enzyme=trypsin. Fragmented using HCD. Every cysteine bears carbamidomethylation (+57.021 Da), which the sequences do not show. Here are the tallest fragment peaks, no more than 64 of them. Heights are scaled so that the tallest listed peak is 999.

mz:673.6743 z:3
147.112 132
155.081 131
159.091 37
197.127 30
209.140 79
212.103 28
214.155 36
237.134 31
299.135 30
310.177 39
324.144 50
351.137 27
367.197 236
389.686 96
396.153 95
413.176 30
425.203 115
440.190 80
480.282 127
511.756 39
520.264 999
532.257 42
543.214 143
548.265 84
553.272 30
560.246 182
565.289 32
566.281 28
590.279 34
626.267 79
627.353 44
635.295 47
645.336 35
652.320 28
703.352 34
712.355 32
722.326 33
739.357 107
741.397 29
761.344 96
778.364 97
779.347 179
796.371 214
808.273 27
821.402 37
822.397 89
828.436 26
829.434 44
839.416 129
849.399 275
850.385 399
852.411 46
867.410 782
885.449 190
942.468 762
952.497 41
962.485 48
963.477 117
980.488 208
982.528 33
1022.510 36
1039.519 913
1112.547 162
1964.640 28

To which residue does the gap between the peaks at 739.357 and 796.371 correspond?
gap=57.014; residue=glycine (G); residue mass=57.021

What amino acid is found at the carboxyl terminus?
Lysine, i.e. K.

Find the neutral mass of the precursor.
The neutral mass is 2018.001 Da, from (m/z − 1.00728) × 3.

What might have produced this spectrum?
1) QIWHSSGAIPGGSNFIGYK, probability 99%

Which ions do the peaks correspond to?
147.112: y1; 310.177: y2; 367.197: y3; 480.282: y4; 627.353: y5; 741.397: y6; 828.436: y7; 885.449: y8; 942.468: y9; 1039.519: y10; 520.264: y10(2+); 565.289: b4; 652.320: b5; 739.357: b6; 796.371: b7; 867.410: b8; 980.488: b9; 511.756: y10-NH3(2+); 548.265: b4-NH3; 635.295: b5-NH3; 722.326: b6-NH3; 778.364: b7-H2O; 779.347: b7-NH3; 389.686: b7-H2O(2+); 849.399: b8-H2O; 850.385: b8-NH3; 425.203: b8-H2O(2+); 962.485: b9-H2O; 963.477: b9-NH3; 214.155: a2; 839.416: a8; 952.497: a9; 155.081: internal PG; 212.103: internal PGG; 299.135: internal PGGS; 324.144: internal WH; 413.176: internal PGGSN; 560.246: internal PGGSNF; 159.091: Imm-W

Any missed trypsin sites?
Zero.

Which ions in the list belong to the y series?
y1, y2, y3, y4, y5, y6, y7, y8, y9 and y10.

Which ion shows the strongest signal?
Ion: y10(2+). m/z: 520.264. Corresponds to the last 10 residues (PGGSNFIGYK), charge 2+.